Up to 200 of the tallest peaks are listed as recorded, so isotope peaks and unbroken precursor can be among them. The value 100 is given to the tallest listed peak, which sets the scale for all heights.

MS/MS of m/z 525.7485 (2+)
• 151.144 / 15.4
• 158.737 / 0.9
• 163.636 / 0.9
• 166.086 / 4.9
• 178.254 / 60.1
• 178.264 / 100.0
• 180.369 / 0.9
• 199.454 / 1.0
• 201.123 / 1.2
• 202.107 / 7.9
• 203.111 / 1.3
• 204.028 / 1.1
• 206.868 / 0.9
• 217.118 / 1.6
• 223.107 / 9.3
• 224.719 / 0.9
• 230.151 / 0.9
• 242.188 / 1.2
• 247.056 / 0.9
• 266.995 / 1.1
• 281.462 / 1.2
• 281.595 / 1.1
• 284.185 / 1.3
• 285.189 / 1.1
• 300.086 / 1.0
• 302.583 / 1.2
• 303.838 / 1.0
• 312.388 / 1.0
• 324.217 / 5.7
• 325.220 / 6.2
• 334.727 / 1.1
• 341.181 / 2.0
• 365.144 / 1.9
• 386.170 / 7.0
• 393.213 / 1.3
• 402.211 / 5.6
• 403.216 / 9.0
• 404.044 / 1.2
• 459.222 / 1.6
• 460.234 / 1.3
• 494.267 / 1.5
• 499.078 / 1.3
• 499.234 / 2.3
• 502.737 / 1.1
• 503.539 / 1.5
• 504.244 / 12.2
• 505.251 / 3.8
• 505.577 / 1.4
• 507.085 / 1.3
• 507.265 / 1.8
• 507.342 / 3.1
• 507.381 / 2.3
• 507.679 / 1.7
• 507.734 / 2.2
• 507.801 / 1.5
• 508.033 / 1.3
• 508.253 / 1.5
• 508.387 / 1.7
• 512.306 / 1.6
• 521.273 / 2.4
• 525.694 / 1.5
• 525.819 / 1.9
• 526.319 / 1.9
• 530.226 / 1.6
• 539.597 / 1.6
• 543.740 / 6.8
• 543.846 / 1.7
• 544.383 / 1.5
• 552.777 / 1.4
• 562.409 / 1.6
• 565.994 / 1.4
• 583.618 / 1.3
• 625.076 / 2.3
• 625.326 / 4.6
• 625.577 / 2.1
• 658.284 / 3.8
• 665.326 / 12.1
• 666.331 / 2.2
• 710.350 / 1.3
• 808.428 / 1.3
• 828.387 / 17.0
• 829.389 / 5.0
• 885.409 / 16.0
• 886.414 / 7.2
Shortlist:
1) KTYQGSYGF [0.99]
Chemical formula: C49H67N11O15; Calculated monoisotopic mass: 1049.4818 Da; Bond coverage: 6 of 8; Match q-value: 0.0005; Source protein: Cellular tumor antigen p53 (TP53, P04637)
Peak assignments:
828.39,b7
885.41,b8
504.24,b4-NH3
665.33,b6
223.11,y2
886.41,b8 13C
386.17,y3
829.39,b7 13C
166.09,y1
658.28,y6
505.25,b4-NH3 13C
521.27,b4
666.33,b6 13C
365.14,int GSYG
530.23,y5
393.21,b3
230.15,b2

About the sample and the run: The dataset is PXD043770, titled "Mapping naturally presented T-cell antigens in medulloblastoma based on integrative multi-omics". The sample material stems from Homo sapiens. Sample conditions: material: brain tumor tissue; clinical group: medulloblastoma; extract: HLA class I immunoprecipitation (W6/32). Protease digestion: not performed. The mass spectrometer used was Orbitrap Fusion Lumos, with CID as the fragmentation method.